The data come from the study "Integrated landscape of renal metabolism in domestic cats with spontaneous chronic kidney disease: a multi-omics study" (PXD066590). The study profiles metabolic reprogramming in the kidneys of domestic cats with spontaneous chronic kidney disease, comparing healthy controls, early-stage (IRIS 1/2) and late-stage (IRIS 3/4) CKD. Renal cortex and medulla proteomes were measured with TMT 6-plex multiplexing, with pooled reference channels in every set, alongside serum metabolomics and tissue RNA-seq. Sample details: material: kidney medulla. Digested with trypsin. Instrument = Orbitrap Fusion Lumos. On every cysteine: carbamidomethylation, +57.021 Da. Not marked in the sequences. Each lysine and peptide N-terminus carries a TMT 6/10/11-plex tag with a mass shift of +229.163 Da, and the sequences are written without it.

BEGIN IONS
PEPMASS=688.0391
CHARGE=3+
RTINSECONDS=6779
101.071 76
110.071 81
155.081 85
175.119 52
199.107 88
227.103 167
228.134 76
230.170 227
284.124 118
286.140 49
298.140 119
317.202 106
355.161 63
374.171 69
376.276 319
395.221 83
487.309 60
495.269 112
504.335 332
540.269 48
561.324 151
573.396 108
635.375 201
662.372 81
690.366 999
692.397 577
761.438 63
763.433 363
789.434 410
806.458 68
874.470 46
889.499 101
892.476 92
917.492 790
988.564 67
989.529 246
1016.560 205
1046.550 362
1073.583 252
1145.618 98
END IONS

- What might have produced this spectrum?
  1) SPFEVQVGPEAGMQK, 0.99

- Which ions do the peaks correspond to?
  690.366 (b4) | 917.492 (b6) | 692.397 (y4) | 789.434 (b5) | 763.433 (y5) | 1046.550 (y8) | 504.335 (y2) | 376.276 (y1) | 1073.583 (b8) | 989.529 (y7) | 230.170 (intact tag) | 1016.560 (b7) | 635.375 (y3) | 227.103 (int(PE)) | 561.324 (b3) | 298.140 (int(PEA)) | 284.124 (int(GPE)) | 495.269 (y7++) | 317.202 (b1) | 889.499 (a6) | 1145.618 (y9) | 892.476 (y6) | 199.107 (int(PE-CO)) | 155.081 (int(GP)) | 662.372 (a4) | 101.071 (immonium Q) | 228.134 (int(VQ)) | 374.171 (int(PFE)) | 988.564 (a7) | 355.161 (int(GPEA)) | 761.438 (a5) | 487.309 (y2-NH3) | 874.470 (y6-H2O)

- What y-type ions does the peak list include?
  y1, y2, y3, y4, y5, y6, y7, y8 and y9.

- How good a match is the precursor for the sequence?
  m/z (calc) = 688.0396; error = -0.8 ppm.